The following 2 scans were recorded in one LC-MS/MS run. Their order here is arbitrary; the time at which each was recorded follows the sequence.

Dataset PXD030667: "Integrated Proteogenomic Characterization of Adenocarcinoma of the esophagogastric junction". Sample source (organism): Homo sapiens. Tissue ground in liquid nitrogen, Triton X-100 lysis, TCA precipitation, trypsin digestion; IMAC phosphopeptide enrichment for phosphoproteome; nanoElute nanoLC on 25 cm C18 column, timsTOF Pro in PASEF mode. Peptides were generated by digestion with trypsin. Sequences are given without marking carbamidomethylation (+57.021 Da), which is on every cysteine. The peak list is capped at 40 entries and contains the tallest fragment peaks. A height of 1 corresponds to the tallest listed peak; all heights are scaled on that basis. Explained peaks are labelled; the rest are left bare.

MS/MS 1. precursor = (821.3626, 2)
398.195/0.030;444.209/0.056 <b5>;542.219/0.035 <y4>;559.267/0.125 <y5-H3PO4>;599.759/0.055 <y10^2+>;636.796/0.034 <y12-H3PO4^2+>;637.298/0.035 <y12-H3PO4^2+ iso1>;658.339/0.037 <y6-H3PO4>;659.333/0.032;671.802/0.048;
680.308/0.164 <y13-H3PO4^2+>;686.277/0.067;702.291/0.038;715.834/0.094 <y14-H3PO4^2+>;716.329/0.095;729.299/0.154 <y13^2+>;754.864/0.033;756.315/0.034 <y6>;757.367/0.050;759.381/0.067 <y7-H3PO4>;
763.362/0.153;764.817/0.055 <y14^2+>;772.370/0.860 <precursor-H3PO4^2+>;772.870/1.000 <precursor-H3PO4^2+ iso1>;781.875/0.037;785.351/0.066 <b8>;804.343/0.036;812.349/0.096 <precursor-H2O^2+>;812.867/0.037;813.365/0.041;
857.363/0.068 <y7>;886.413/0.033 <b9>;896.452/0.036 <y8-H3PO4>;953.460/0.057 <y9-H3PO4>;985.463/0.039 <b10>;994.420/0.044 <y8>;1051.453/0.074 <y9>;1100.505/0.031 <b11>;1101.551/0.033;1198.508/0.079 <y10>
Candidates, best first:
1) LASGDFGHTVDS[+79.9663]VEK (confidence 99%)
tR = 31.3 min

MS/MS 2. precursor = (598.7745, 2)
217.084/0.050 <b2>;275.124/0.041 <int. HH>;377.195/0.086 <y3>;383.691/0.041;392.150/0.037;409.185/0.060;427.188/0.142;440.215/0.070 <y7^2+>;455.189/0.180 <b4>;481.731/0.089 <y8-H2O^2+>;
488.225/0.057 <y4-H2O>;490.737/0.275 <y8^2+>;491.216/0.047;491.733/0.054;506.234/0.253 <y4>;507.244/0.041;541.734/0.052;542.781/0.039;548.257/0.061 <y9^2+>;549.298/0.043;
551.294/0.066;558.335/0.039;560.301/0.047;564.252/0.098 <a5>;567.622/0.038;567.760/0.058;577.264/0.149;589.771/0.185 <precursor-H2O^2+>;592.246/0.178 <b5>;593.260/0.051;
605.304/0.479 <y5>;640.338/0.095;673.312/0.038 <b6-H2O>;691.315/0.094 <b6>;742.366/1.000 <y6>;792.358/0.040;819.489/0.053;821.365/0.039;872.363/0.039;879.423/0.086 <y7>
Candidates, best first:
1) TDTHHVEMAR (confidence 99%)
tR = 15.2 min